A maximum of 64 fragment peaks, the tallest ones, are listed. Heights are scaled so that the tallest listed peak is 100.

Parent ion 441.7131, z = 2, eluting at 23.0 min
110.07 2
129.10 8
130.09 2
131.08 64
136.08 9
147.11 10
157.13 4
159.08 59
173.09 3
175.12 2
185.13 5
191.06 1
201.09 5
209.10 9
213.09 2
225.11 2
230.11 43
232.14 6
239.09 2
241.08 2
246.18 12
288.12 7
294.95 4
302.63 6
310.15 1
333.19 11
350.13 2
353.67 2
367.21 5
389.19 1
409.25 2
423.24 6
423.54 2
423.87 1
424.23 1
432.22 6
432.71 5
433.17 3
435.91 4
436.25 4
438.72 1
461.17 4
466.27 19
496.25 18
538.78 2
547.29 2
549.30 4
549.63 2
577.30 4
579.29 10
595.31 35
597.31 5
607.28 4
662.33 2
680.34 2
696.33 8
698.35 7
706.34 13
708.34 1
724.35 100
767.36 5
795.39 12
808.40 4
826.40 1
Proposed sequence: SAEEGYVK (prob. 0.99)
Error: -1.6 ppm | Cleavages seen: 7 of 7 | Precursor neutral mass: 881.412 Da | Stretches of unproven order: none
Interpreted peaks:
- y1-H2O, 129.10
- y1-NH3, 130.09
- a2, 131.08
- immonium Y, 136.08
- y1, 147.11
- b2, 159.08
- int. AE-CO, 173.09
- int. AE, 201.09
- y2, 246.18
- b3, 288.12
- int. EGY, 350.13
- y6-H2O++, 353.67
- y7-H2O++, 389.19
- y3, 409.25
- prec-H2O++, 432.71
- y4, 466.27
- y5-H2O, 577.30
- y5, 595.31
- y6-H2O, 706.34
- y6, 724.35
- y7, 795.39

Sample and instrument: The sample under study is from Homo sapiens. Fragmentation was carried out by HCD.